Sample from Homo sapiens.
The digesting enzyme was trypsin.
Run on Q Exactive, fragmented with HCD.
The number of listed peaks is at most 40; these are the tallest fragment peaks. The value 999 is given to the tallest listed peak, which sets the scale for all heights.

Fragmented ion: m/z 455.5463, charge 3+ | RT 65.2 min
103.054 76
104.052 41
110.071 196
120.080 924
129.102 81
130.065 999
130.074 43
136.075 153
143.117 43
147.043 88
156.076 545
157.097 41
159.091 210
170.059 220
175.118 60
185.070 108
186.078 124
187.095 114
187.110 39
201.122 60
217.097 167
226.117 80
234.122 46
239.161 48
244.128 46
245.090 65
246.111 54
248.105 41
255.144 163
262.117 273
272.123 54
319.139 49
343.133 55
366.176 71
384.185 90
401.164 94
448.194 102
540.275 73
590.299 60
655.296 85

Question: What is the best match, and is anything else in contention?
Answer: FNWYVDGVEVH [99%]

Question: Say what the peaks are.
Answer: imm H (110.071); imm F (120.080); internal GV-CO (129.102); imm Y (136.075); y1+ (156.076); internal GV (157.097); imm W (159.091); a2+ (234.122); b2-NH3+ (245.090); y2+ (255.144); b2+ (262.117); internal VDG (272.123); y3-H2O+ (366.176); y3+ (384.185); internal DGVE (401.164); b3+ (448.194); y5+ (540.275); y6+ (655.296)

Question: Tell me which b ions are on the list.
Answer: b2 and b3.